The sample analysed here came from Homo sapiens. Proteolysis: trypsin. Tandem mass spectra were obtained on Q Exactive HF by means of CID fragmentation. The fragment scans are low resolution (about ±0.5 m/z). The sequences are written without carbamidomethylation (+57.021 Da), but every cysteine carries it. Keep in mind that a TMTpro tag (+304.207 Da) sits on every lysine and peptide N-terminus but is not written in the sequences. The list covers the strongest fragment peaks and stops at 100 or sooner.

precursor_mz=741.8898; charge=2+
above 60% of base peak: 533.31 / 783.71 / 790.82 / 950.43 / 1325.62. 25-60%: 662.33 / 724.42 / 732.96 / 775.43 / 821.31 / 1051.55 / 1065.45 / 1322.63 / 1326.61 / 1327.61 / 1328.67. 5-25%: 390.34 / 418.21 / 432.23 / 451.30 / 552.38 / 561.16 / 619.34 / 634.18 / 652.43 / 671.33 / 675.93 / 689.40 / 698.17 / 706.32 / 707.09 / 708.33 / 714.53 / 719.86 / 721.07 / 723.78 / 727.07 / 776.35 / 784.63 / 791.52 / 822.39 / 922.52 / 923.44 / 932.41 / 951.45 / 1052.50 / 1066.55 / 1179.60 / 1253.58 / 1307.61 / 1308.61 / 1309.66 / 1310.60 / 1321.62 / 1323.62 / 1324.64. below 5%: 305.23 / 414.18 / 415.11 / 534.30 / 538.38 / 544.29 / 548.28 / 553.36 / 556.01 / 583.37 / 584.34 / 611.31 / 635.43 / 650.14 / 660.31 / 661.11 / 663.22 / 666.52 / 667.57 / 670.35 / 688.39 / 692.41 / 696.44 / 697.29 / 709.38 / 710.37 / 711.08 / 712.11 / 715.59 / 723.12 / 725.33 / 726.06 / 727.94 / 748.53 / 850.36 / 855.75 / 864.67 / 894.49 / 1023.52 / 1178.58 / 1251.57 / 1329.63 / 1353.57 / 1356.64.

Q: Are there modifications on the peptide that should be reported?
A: No, nothing to report.

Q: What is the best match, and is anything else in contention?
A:
  LDELFEQER: secure

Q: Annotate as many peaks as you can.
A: 432.23 [y3 +QER] | 561.16 [y4 +E] | 708.33 [y5 +F] | 821.31 [y6 +L] | 950.43 [y7 +E] | 1065.45 [y8 +D] | 418.21 [b1 +L] | 533.31 [b2 +D] | 662.33 [b3 +E] | 775.43 [b4 +L] | 922.52 [b5 +F] | 1051.55 [b6 +E] | 1179.60 [b7 +Q] | 1308.61 [b8 +E] | 414.18 [y3-H2O] | 544.29 [y4-NH3] | 932.41 [y7-H2O] | 390.34 [a1] | 894.49 [a5] | 1023.52 [a6] | 732.96 [p-H2O++] | 534.30 [b2 isotope] | 663.22 [b3 isotope] | 709.38 [y5 isotope] | 776.35 [b4 isotope] | 822.39 [y6 isotope] | 923.44 [b5 isotope] | 951.45 [y7 isotope] | 1052.50 [b6 isotope] | 1066.55 [y8 isotope] | 1309.66 [b8 isotope]

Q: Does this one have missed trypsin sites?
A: No missed cleavages.

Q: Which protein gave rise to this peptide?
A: CXXC-type zinc finger protein 1 (CXXC1, Q9P0U4), residues 612 to 620.

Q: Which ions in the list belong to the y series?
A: y3, y4, y5, y6, y7 and y8.

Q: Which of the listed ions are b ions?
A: b1, b2, b3, b4, b5, b6, b7 and b8.